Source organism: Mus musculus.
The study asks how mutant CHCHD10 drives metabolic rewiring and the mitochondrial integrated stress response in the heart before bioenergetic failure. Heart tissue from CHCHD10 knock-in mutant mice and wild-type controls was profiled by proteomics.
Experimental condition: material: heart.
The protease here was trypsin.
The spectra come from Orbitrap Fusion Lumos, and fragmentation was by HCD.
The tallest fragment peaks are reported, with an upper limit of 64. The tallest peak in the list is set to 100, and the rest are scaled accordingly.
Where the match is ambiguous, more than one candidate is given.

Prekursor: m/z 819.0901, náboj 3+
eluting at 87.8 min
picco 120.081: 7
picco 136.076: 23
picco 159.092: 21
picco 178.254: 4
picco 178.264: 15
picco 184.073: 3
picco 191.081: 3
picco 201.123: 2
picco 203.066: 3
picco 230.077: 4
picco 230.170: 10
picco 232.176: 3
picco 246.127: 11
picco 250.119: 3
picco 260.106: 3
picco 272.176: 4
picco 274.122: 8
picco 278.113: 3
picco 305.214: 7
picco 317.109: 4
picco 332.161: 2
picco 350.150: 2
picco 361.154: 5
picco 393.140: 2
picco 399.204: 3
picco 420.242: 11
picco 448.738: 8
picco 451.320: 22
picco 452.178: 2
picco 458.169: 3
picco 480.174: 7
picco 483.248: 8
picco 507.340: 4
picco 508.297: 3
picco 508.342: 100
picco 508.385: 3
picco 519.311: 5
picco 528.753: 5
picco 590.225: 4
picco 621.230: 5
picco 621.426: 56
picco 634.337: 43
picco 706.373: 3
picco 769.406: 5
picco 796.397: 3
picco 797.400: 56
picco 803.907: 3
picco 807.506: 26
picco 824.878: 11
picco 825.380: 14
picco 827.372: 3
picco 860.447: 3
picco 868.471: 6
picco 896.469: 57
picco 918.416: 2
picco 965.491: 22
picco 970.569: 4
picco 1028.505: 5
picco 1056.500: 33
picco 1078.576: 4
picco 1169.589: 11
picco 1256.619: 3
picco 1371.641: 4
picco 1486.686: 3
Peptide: (tmtpro)-DVDYVC(cam)ISDNYWLGK(tmtpro)
How sure: almost certain, 99%
Lower-ranked matches: n/a
Calculated mass: 2454.2386 Da
Mass error: +4.0 ppm
Bonds covered: 14 of 14
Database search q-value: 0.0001
Observed mass: 2454.248 Da
Explained peaks: immonium Y at 136.076; immonium W at 159.092; int(IS) at 201.123; int(SD) at 203.066; int(DN) at 230.077; int(C(cam)I-28) at 246.127; int(NY-28) at 250.119; int(VC(cam)) at 260.106; int(C(cam)I) at 274.122; int(NY) at 278.113; tag ion at 305.214; int(SDN) at 317.109; int(YW) at 350.150; int(C(cam)IS) at 361.154; int(DNY) at 393.140; b1 at 420.242; y1 at 451.320; int(SDNY) at 480.174; y2 at 508.342; b2 at 519.311; y3 at 621.426; b3 at 634.337; a4 at 769.406; b4 at 797.400; y4 at 807.506; a5 at 868.471; b5 at 896.469; y5 at 970.569; a6 at 1028.505; b6 at 1056.500; b7 at 1169.589; b8 at 1256.619; b9 at 1371.641